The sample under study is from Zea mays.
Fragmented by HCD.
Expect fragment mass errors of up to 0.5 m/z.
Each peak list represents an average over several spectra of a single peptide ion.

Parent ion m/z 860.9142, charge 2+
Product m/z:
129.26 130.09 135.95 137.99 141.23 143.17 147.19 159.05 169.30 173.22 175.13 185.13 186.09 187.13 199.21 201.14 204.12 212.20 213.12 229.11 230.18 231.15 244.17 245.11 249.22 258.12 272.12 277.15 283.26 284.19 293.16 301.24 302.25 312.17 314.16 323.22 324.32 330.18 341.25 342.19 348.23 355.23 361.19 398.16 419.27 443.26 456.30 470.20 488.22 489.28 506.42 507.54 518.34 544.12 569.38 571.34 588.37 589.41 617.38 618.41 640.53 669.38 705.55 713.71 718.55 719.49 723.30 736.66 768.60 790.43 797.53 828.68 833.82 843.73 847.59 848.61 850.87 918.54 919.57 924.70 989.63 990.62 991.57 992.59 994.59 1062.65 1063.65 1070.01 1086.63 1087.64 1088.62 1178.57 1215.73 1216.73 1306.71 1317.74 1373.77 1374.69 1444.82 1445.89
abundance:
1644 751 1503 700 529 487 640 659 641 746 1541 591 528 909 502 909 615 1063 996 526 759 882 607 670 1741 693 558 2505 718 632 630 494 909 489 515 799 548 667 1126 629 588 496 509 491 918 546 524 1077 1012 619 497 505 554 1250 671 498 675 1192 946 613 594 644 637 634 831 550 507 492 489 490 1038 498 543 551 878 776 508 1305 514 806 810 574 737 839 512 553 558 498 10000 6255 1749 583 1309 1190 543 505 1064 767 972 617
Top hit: FEAGTEPAAEEAVLMR
Chance of being right: 99%
Alternatives: none close
PTMs: none | Chemical formula: C74H117N19O26S | Calculated monoisotopic mass: 1719.8138 Da | Intensity explained: 45% | Order not shown by the fragments: F1-E2, G4-T5, L14-M15
Interpreted peaks: 175.13 y1, 419.27 y3, 518.34 y4, 589.41 y5, 718.55 y6, 847.59 y7, 918.54 y8, 989.63 y9, 1086.63 y10, 544.12 y10(2+), 1215.73 y11, 1373.77 y13, 1444.82 y14, 277.15 b2, 348.23 b3, 506.42 b5, 571.34 y5-18, 330.18 b3-18, 488.22 b5-18, 617.38 b6-18, 249.22 a2, 919.57 y8 isotope, 990.62 y9 isotope, 1087.64 y10 isotope, 1216.73 y11 isotope, 1374.69 y13 isotope, 1445.89 y14 isotope